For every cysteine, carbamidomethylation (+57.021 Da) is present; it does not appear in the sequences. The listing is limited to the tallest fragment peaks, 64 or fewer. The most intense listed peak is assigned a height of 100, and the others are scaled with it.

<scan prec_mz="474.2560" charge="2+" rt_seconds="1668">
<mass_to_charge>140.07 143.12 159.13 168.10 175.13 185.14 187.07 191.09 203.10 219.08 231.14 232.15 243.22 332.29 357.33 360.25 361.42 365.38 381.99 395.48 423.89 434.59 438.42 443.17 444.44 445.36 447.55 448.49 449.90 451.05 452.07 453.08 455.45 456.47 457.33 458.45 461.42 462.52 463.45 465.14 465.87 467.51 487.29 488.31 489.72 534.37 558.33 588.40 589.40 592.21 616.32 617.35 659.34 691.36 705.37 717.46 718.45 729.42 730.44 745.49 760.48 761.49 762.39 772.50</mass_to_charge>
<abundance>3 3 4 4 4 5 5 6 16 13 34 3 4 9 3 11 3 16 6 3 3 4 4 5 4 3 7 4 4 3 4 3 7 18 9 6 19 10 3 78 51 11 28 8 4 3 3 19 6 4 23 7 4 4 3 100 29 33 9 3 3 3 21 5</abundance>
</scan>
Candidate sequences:
#1 TEEINTIK 0.85
#2 something unlisted 0.15
Elemental formula: C40H70N10O16
Backbone bonds with an ion: 2 of 7
Source protein: Phosphatidylinositol 3-kinase regulatory subunit alpha (CGI_10026383, K1QRS6)
Position in protein: 329-336
Measured neutral mass: 946.497 Da
Stretches of unproven order: T1-E2, I4-K8
What each peak is: y6 717.46; p-H2O++ 465.14; b2 231.14; y6 M+1 718.45; y5 588.40; a2 203.10; b3 360.25; a3 332.29; y5 M+1 589.40; y2-NH3 243.22

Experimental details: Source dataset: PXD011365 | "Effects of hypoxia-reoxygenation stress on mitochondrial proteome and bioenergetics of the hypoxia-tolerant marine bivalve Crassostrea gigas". The sample comes from Magallana gigas. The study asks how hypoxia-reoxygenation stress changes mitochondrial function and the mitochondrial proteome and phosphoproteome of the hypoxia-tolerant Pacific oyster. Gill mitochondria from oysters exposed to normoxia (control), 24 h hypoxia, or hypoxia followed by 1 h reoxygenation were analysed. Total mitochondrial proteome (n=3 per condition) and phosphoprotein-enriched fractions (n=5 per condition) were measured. Recorded for this sample: material: gill mitochondria; extract: phosphoprotein-enriched mitochondrial proteins. Peptides were generated by digestion with trypsin. Fragmentation = CID. MS2 resolution: low (0.5 m/z tolerance).